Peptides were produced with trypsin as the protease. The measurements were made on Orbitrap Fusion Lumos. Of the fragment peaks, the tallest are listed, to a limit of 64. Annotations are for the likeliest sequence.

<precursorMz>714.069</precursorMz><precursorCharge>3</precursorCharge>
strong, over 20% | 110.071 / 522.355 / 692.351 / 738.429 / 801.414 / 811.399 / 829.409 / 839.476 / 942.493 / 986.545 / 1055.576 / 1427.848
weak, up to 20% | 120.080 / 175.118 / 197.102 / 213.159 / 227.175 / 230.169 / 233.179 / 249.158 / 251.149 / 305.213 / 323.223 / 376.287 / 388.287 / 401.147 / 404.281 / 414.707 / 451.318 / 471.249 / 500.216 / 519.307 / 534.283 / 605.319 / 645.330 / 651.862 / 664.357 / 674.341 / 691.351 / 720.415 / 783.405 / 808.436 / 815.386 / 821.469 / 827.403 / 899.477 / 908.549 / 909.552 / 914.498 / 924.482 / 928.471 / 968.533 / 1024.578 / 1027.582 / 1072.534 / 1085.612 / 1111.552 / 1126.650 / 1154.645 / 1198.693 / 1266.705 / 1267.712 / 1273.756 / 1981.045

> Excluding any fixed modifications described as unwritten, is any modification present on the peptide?
Yes; a TMTpro tag on the N-terminus and a TMTpro tag on K14.

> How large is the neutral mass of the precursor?
The value is 2139.185 Da, the product of (m/z − 1.00728) and 3.

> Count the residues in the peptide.
Residue count: 14.

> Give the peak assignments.
451.318 y1 | 522.355 y2 | 738.429 y4 | 839.476 y5 | 986.545 y6 | 1085.612 y7 | 1198.693 y8 | 534.283 b2 | 605.319 b3 | 692.351 b4 | 829.409 b5 | 942.493 b6 | 1055.576 b7 | 1154.645 b8 | 720.415 y4-H2O | 821.469 y5-H2O | 968.533 y6-H2O | 674.341 b4-H2O | 811.399 b5-H2O | 924.482 b6-H2O | 801.414 b12-NH3++ | 664.357 a4 | 914.498 a6 | 1027.582 a7 | 1126.650 a8 | 213.159 LV internal | 227.175 LL internal | 251.149 HL internal | 110.071 imm H | 120.080 imm F | 305.213 intact tag

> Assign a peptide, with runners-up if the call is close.
#1 [TMTpro]-NDASHLLVFTTDAK[TMTpro] | 0.99

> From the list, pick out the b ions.
b2, b3, b4, b5, b6, b7 and b8.

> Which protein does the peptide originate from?
Integrin beta-3 (Itgb3, O54890), residues 265 to 278; the same sequence is also encoded elsewhere (other genes: 1).